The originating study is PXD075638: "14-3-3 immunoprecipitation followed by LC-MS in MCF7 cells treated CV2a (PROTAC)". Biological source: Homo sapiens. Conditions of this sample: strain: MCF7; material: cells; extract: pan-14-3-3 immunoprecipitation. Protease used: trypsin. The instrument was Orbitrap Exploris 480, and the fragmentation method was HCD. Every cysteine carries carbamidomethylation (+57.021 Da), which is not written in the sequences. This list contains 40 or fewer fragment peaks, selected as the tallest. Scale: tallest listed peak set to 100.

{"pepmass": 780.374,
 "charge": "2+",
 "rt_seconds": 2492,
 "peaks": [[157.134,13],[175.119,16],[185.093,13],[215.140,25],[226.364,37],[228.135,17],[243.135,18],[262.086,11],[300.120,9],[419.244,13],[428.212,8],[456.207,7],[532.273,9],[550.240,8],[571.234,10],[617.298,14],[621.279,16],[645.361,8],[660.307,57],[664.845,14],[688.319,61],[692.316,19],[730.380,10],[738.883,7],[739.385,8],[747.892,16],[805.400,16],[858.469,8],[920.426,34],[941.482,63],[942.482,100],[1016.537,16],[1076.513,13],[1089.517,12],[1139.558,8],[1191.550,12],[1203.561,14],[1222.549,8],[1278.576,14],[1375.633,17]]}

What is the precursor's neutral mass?
(m/z − 1.00728) × 2 = 1558.733 Da.

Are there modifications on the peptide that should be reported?
No, none.

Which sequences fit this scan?
AIPSDGVDLAASCGAR 90%

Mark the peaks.
y1 +R (175.12); y5 (550.24); y6 +A (621.28); y7 +A (692.32); y8 +L (805.40); y9 +D (920.43); y11 +GV (1076.51); y12 +D (1191.55); y13 +S (1278.58); y14 +P (1375.63); y14^2 (688.32); a2 (157.13); internal-PSD (300.12); internal-PSDGV (456.21); internal-PSDGVD (571.23)

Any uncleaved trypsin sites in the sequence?
Missed sites: 0.

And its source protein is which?
Signal-induced proliferation-associated 1-like protein 3 (SIPA1L3, O60292), residues 6 to 21.

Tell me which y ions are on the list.
y1, y5, y6, y7, y8, y9, y11, y12, y13 and y14.

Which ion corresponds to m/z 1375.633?
The ion observed at m/z 1375.633 is y14. It represents the last 14 residues (PSDGVDLAASCGAR), charge 1+.